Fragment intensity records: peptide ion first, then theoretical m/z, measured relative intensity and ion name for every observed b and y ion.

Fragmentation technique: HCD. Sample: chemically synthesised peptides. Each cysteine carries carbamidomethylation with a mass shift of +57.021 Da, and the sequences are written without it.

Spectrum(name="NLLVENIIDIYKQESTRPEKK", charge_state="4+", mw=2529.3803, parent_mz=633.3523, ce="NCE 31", ions=[(147.113,218,"y1"),(228.134,913,"b2"),(275.208,151,"y2"),(341.218,682,"b3"),(501.303,76,"y4"),(569.329,86,"b5"),(615.844,69,"y10++"),(654.693,224,"y16+++"),(697.375,107,"y11++"),(697.708,576,"y17+++"),(730.730,865,"y18+++"),(753.917,108,"y12++"),(768.425,798,"y19+++"),(811.431,653,"y13++"),(867.973,1000,"y14++"),(924.515,278,"y15++"),(981.536,766,"y16++"),(1015.549,71,"b17++"),(1046.058,884,"y17++"),(1095.592,144,"y18++")])

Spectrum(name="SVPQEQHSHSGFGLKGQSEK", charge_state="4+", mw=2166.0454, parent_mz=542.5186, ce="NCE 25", ions=[(147.113,7,"y1"),(187.108,115,"b2"),(338.685,3,"y6++"),(425.554,2,"y12+++"),(454.565,4,"y13+++"),(497.272,3,"y9++"),(542.938,68,"y15+++"),(548.267,9,"y5"),(569.299,9,"y11++"),(585.952,8,"y16+++"),(628.638,22,"y17+++"),(637.828,7,"y12++"),(660.989,1000,"y18+++"),(681.344,8,"y13++"),(749.873,5,"y14++"),(878.424,9,"y16++"),(942.453,3,"y17++")])

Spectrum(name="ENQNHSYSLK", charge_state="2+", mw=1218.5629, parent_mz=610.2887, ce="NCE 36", ions=[(147.113,1000,"y1"),(244.093,115,"b2"),(260.197,316,"y2"),(347.229,290,"y3"),(367.695,71,"y6++"),(372.151,69,"b3"),(486.194,60,"b4"),(510.292,220,"y4"),(545.767,83,"y9++"),(597.324,445,"y5"),(623.253,98,"b5"),(710.285,158,"b6"),(734.383,259,"y6"),(848.426,238,"y7"),(960.381,109,"b8"),(976.485,110,"y8")])

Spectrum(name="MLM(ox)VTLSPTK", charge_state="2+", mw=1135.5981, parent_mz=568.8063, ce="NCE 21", ions=[(147.113,71,"y1"),(245.132,496,"b2"),(248.160,28,"y2"),(345.213,377,"y3"),(392.167,733,"b3"),(432.245,532,"y4"),(446.744,538,"y8++"),(491.236,303,"b4"),(503.286,341,"y9++"),(545.329,290,"y5"),(592.283,106,"b5"),(646.377,828,"y6"),(705.367,133,"b6"),(745.445,1000,"y7"),(792.399,116,"b7"),(892.481,968,"y8"),(990.500,25,"b9"),(1005.565,108,"y9")])

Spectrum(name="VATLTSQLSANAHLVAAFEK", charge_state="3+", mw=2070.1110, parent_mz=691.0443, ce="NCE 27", ions=[(147.113,42,"y1"),(171.113,244,"b2"),(272.160,251,"b3"),(276.155,37,"y2"),(385.245,33,"b4"),(423.224,36,"y3"),(457.758,19,"y8++"),(486.292,25,"b5"),(493.277,7,"y9++"),(494.261,44,"y4"),(550.298,24,"y10++"),(565.298,96,"y5"),(585.817,51,"y11++"),(629.333,211,"y12++"),(664.366,82,"y6"),(685.875,231,"y13++"),(701.383,15,"b7"),(749.904,113,"y14++"),(777.451,50,"y7"),(793.420,555,"y15++"),(814.467,7,"b8"),(843.944,1000,"y16++"),(900.486,250,"y17++"),(901.499,83,"b9"),(914.509,80,"y8"),(951.010,342,"y18++"),(985.547,37,"y9"),(986.529,112,"y19++"),(1099.589,52,"y10"),(1170.627,42,"y11"),(1257.659,104,"y12"),(1370.743,49,"y13")])

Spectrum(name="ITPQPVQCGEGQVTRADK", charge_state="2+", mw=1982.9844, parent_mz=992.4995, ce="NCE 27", ions=[(215.139,38,"b2"),(440.250,38,"b4"),(772.878,387,"y14++"),(874.474,37,"y8"),(885.434,1000,"y16++"),(919.447,21,"b17++"),(935.957,111,"y17++"),(1003.517,11,"y9"),(1060.538,46,"y10"),(1220.569,36,"y11"),(1348.627,34,"y12"),(1544.749,219,"y14"),(1651.822,13,"b15"),(1769.860,26,"y16")])

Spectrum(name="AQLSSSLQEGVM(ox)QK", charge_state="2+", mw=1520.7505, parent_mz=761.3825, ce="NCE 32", ions=[(147.113,31,"y1"),(200.103,1000,"b2"),(275.171,42,"y2"),(313.187,209,"b3"),(400.219,51,"b4"),(418.203,7,"y7++"),(422.207,239,"y3"),(487.251,10,"b5"),(521.275,40,"y4"),(561.777,4,"y10++"),(574.283,17,"b6"),(578.297,226,"y5"),(661.835,9,"y12++"),(687.367,16,"b7"),(707.339,176,"y6"),(815.426,7,"b8"),(835.398,120,"y7"),(944.468,4,"b9"),(948.482,101,"y8"),(1001.490,5,"b10"),(1035.514,119,"y9"),(1100.558,4,"b11"),(1122.546,153,"y10"),(1209.578,267,"y11"),(1322.662,152,"y12")])

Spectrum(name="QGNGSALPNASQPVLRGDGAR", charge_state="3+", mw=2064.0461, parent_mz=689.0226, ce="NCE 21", ions=[(186.087,30,"b2"),(300.130,22,"b3"),(303.178,23,"y3"),(357.152,18,"b4"),(444.184,13,"b5"),(470.770,18,"y9++"),(515.221,9,"b6"),(578.315,21,"y11++"),(613.834,19,"y12++"),(628.305,43,"b7"),(670.855,13,"y13++"),(719.381,1000,"y14++"),(775.924,176,"y15++"),(811.442,143,"y16++"),(854.958,69,"y17++"),(881.945,11,"b18++"),(883.469,83,"y18++"),(910.438,14,"b10"),(940.490,59,"y19++"),(969.001,29,"y20++")])

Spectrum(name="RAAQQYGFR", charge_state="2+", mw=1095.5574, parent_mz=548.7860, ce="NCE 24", ions=[(175.119,965,"y1"),(427.241,141,"b4"),(555.300,414,"b5"),(718.363,316,"b6"),(775.385,511,"b7"),(922.453,1000,"b8"),(940.464,858,"y8")])

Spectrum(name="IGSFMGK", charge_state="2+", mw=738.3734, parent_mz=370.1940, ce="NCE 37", ions=[(147.113,281,"y1"),(171.113,127,"b2"),(204.134,1000,"y2"),(258.145,21,"b3"),(335.175,643,"y3"),(482.243,113,"y4"),(569.275,66,"y5"),(626.297,195,"y6")])